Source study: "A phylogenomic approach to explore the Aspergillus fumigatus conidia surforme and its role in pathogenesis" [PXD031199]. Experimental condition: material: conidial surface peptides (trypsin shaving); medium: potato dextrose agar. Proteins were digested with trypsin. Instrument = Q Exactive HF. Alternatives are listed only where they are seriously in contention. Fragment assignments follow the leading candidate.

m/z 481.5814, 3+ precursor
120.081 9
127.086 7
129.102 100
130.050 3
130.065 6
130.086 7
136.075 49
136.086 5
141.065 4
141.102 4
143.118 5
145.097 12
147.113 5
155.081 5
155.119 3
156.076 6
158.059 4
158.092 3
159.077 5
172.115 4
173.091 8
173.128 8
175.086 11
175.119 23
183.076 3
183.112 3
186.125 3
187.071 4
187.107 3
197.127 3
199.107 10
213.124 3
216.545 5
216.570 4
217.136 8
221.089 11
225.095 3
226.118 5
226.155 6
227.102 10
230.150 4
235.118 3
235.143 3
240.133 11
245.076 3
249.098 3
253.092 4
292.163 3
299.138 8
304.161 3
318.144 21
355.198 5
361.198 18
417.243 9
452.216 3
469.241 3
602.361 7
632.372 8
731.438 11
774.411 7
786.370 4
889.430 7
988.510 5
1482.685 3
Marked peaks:
imm. Y	136.075
y1-NH3	158.092
y1	175.119
a2	299.138
y2	304.161
y3	417.243
y5	602.361
y7	774.411
y8	889.430
y9	988.510
Possible peptides:
- YYKVDGDGKIER: 99%
Mods: none | Formula: C64H99N17O21 | Calculated monoisotopic mass: 1441.7201 Da | Mass error: +1.5 ppm | Neutral mass: 1441.722 Da | Residues whose order the peaks leave open: Y1-K3, G6-D7, G8-K9